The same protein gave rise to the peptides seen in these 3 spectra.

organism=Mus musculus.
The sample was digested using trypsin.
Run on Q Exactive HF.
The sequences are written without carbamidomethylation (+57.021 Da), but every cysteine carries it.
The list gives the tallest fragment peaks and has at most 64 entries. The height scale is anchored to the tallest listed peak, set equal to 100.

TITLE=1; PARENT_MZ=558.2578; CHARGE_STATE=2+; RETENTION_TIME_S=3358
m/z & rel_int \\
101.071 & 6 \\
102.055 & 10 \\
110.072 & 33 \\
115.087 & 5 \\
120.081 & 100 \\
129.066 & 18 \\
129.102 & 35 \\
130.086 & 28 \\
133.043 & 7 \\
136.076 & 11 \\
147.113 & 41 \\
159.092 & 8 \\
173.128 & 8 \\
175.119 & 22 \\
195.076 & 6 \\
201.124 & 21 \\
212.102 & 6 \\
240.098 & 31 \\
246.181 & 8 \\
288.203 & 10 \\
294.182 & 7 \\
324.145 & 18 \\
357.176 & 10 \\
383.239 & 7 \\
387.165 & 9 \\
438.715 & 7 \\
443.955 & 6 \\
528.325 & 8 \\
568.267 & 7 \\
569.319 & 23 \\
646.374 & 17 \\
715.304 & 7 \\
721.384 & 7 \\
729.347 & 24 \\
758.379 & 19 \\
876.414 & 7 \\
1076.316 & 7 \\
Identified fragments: 120.081 = imm F, 147.113 = y1, 129.102 = y1-18, 110.072 = imm H, 240.098 = b2, 130.086 = y1-17, 729.347 = y5, 569.319 = y4, 324.145 = int(WH), 387.165 = b3, 159.092 = imm W, 246.181 = y2, 383.239 = y3, 876.414 = y6, 438.715 = y6^2, 133.043 = imm C(cam), 212.102 = a2, 101.071 = imm Q
Best hit: [-17.0265]-QQFCWHVK
Confidence in the match: very strong, 99%

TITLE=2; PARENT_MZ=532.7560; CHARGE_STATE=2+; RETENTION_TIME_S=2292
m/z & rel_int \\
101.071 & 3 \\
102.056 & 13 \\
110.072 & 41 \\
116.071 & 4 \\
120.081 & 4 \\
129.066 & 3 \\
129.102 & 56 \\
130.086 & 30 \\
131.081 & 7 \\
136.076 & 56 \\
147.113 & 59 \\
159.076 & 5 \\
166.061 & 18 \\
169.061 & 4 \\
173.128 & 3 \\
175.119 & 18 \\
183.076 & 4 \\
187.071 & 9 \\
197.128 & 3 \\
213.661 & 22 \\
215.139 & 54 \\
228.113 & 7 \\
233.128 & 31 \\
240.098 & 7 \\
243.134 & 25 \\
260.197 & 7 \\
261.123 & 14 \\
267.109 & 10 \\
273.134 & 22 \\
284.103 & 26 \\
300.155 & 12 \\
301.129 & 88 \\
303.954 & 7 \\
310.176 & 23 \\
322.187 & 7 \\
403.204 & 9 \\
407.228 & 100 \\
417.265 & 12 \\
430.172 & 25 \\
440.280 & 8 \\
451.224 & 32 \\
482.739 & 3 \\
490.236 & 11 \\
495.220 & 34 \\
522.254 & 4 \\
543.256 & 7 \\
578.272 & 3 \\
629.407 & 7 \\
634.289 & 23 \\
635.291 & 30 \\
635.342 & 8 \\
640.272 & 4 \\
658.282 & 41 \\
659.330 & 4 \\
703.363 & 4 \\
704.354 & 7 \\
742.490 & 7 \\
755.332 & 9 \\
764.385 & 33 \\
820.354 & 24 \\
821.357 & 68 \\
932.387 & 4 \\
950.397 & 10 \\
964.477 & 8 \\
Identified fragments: 407.228 = y3, 301.129 = b2, 147.113 = y1, 136.076 = imm Y, 129.102 = y1-18, 215.139 = int(EL-28), 110.072 = imm H, 658.282 = b5, 495.220 = int(HELD), 764.385 = y6, 451.224 = y7^2, 233.128 = int(PY-28), 130.086 = y1-17, 243.134 = int(EL), 430.172 = b3, 310.176 = y2, 273.134 = a2, 261.123 = int(PY), 102.056 = imm E, 267.109 = int(HE), 755.332 = b6, 635.342 = y5, 543.256 = b4, 640.272 = b5-18, 522.254 = y4
Best hit: YHELDPYK
Confidence in the match: very strong, 99%

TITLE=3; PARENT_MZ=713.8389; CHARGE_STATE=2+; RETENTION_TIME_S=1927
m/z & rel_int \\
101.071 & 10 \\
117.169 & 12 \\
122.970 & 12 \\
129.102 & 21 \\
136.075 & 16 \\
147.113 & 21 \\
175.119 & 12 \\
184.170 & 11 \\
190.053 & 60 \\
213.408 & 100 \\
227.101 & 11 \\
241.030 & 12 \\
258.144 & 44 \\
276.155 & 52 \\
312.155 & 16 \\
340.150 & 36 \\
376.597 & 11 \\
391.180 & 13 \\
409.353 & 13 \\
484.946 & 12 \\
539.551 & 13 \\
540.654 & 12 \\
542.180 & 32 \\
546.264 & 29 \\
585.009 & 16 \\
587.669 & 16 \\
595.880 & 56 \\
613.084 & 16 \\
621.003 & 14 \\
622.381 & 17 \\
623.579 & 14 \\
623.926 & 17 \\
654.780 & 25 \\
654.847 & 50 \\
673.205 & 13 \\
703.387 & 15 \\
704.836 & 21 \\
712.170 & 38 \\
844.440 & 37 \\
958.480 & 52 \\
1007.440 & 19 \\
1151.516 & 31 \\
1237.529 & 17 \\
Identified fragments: 276.155 = y2, 958.480 = y9, 258.144 = y2-18, 844.440 = y7, 340.150 = b3, 1151.516 = b11, 147.113 = y1, 129.102 = y1-18, 704.836 = parent-18^2, 312.155 = a3, 391.180 = y3, 101.071 = imm Q
Best hit: [-17.0265]-QEVEGGPEVKDEK
Confidence in the match: very strong, 99%

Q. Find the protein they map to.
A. Box C/D snoRNA protein 1 (Znhit6, Q3UFB2).

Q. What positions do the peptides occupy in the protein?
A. QEVEGGPEVKDEK (92-104), QQFCWHVK (333-340), YHELDPYK (408-415).

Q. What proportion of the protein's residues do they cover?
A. 29 of 460 amino acid residues (6%).